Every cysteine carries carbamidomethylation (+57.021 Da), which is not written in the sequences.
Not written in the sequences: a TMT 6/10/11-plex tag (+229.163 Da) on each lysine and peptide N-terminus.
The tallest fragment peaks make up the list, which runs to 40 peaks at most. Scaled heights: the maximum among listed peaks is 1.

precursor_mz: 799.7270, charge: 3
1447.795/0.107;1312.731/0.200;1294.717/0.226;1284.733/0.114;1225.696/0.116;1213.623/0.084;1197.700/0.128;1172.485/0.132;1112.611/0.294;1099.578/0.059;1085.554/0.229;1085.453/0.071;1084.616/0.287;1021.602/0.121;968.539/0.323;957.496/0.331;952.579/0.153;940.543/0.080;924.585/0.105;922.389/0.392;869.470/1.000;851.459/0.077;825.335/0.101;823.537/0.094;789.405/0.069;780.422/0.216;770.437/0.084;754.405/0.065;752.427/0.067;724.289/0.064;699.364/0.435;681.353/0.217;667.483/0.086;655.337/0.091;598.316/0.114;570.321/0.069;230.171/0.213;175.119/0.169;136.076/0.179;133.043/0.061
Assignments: 175.119 is y_1, 724.289 is y_5, 825.335 is y_6, 922.389 is y_7, 1085.453 is y_8, 1172.485 is y_9, 823.537 is b_5, 952.579 is b_6, 1112.611 is b_7, 1225.696 is b_8, 1312.731 is b_9, 1294.717 is b_9-18, 924.585 is a_6, 1084.616 is a_7, 1197.700 is a_8, 1284.733 is a_9, 133.043 is immonium C(cam), 136.076 is immonium Y, 230.171 is whole tag
ID: RLPVQECLSYPTCTQCR, firm, 99%
Error: -0.4 ppm | Share of listed intensity explained: 44% | Bond coverage: 9 of 16 | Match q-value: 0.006 | Organism: Homo sapiens | Observed mass: 2396.159 Da | Specificity: one end was not made by the enzyme

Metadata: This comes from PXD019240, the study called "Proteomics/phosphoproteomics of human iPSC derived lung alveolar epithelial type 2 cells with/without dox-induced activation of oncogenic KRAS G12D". The sample originates from Homo sapiens. Sample conditions: strain: iPSC line with NKX2-1 GFP and SFTPC tdTomato reporters; material: iPSC-derived alveolar epithelial type 2 cells; genotype: doxycycline-inducible KRAS G12D in AAVS1; extract: whole proteome; tmt mix: doxycycline vs vehicle. Enzyme used for proteolysis: trypsin. What were the spectra measured on? Q Exactive HF-X. The peak lists were processed by MaxQuant, which moves fragments of known charge to their 1+ m/z.